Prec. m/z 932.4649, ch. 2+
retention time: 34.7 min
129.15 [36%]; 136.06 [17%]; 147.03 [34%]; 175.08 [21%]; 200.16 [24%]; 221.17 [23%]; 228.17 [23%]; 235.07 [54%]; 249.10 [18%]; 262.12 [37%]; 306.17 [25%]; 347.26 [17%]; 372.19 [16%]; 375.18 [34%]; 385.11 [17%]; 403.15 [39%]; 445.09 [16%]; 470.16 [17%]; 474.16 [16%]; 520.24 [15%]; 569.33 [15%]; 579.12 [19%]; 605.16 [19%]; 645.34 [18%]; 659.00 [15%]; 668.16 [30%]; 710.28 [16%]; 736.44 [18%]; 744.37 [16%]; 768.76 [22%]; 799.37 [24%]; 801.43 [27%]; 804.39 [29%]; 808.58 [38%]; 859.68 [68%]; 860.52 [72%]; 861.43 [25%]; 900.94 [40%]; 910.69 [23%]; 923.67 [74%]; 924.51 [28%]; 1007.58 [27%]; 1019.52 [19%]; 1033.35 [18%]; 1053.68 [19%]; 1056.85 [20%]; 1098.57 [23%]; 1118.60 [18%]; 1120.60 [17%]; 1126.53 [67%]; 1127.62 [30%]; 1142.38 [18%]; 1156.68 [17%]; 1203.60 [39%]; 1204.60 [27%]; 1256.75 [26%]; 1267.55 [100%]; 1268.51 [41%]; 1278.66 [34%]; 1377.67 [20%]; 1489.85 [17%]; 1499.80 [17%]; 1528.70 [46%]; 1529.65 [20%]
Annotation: 147.03 y1 | 262.12 y2 | 375.18 y3 | 474.16 y4 | 645.34 y6 | 744.37 y7 | 1019.52 y9 | 1156.68 y10 | 579.12 y10^2+ | 808.58 y15^2+ | 249.10 b2 | 306.17 b3 | 1120.60 b10 | 1489.85 b14 | 859.68 b16^2+ | 129.15 y1-H2O | 221.17 a2 | 923.67 prec-H2O^2+
Putative peptide: TFGAEDSHKFVNGVLDK
Posterior probability: 99%
Close rivals: -
Modifications: none; Monoisotopic mass: 1862.9163 Da; Mass error: -0.6 ppm; Backbone bonds with an ion: 10 of 16; Stretches of unproven order: T1-F2, A4-S7, K9-F10, N12-G13

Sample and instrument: Enzymatic digestion was performed using trypsin. Instrument: Orbitrap Fusion; fragmentation: HCD. Fragment tolerance: 0.5 m/z.